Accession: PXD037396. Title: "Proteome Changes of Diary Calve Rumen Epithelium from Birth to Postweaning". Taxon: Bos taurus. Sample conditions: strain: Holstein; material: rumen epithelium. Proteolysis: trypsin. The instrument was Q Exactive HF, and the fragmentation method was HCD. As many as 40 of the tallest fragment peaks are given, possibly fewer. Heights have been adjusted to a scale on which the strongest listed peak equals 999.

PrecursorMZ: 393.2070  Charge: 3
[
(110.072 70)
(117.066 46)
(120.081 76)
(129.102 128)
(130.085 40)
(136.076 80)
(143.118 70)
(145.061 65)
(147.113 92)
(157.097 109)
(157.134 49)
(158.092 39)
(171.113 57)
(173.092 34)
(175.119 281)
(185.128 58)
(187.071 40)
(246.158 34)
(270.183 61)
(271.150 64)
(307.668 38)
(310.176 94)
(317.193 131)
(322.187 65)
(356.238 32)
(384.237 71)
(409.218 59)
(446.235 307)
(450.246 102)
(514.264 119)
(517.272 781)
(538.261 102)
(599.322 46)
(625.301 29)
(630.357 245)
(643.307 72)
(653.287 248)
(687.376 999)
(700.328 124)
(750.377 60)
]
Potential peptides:
1) RNLTNEGAFR (90%)
Modified residues: none; Calculated mass: 1176.6000 Da; Precursor mass error: -0.7 ppm; Share of listed intensity explained: 15%; Bond coverage: 6 of 9; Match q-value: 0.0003
What each peak is:
120.081	imm F
158.092	y1-NH3
175.119	y1
271.150	b2
322.187	y2
356.238	a3
384.237	b3
450.246	y4
599.322	b5
Another precursor seems to contribute: VGLAEAAR [z=2] - b2 157.097, y2 246.158, b3 270.183, y3 317.193, y4 446.235, y5 517.272, y6 630.357, y7 687.376